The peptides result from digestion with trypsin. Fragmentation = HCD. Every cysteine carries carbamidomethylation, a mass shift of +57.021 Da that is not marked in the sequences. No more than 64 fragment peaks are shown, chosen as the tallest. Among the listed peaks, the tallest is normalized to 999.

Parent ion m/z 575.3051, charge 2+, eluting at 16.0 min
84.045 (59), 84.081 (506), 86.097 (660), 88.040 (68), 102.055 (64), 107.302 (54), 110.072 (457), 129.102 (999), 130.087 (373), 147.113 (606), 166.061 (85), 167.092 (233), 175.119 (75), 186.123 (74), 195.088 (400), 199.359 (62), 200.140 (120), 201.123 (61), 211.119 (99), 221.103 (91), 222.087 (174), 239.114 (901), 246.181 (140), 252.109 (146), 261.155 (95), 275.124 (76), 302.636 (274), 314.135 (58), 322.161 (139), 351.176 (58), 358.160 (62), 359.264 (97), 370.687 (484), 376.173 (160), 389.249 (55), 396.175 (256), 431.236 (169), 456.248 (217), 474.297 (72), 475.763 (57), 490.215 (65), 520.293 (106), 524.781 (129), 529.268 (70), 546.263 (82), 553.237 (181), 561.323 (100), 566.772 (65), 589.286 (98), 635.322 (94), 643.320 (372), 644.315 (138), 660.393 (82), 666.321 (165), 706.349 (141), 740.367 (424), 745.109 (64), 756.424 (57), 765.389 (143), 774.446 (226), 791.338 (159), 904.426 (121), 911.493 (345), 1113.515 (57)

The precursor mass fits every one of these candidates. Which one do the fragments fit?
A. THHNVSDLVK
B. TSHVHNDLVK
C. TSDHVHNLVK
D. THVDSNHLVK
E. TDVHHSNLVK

A, sequence THHNVSDLVK. How many b and y ions does each candidate match? 16 for A, 8 for B, 7 for C, 10 for D and 7 for E.

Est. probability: 99%
Fragment annotation:
84.08	imm. K-NH3
86.10	imm. L/I
88.04	imm. D
110.07	imm. H
129.10	y1-H2O
130.09	y1-NH3
147.11	y1
211.12	a2
221.10	b2-H2O
239.11	b2
246.18	y2
252.11	internal HN
275.12	internal HH
351.18	internal HNV
358.16	b3-H2O
359.26	y3
376.17	b3
396.18	b7++
456.25	y8++
474.30	y4
490.22	b4
524.78	y9++
561.32	y5
589.29	b5
660.39	y6
756.42	y7-H2O
791.34	b7
904.43	b8
911.49	y8
Further peaks fit a co-eluting peptide: AKIQDKEGIPPDQQR [z=3] - y1 175.12, b2 200.14, y3 431.24, y4 546.26, y5 643.32, y6 740.37